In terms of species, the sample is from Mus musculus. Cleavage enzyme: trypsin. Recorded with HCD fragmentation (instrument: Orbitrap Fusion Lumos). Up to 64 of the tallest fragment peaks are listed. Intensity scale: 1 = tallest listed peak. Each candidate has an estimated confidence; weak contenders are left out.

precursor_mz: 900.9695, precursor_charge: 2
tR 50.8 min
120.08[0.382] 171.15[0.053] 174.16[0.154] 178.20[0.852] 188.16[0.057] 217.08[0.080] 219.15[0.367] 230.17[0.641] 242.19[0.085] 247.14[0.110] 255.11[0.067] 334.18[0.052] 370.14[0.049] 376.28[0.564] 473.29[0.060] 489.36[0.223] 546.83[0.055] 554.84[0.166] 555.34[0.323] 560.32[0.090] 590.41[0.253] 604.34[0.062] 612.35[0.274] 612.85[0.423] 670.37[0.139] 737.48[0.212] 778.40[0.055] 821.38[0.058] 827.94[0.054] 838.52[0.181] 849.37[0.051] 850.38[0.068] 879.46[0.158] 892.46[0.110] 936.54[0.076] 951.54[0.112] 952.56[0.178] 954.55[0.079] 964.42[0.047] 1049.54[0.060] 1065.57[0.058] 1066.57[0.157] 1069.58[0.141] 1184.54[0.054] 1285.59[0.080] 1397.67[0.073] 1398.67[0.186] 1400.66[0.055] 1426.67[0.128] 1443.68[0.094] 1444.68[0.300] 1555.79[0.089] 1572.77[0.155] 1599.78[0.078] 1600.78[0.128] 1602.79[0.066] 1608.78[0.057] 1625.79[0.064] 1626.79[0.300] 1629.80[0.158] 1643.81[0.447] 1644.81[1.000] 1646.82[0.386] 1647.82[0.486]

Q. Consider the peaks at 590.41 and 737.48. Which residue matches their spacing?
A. The residue matching the gap of 147.07 is phenylalanine (F), residue mass 147.07.

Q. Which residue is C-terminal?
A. Lysine [K].

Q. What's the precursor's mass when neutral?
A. Evaluating 2 × (m/z − 1.00728) gives 1799.924 Da.

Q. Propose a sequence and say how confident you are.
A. FVSEDDRNTFTLK(+229.16) (99%)

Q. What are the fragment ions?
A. [(230.17, "cleaved tag"), (376.28, "y1"), (120.08, "Imm-F"), (219.15, "a2"), (612.35, "y8(2+)"), (590.41, "y3"), (489.36, "y2"), (737.48, "y4"), (838.52, "y5"), (952.56, "y6"), (554.84, "y7(2+)"), (247.14, "b2"), (892.46, "parent-NH3(2+)"), (821.38, "a7"), (334.18, "b3"), (849.37, "b7")]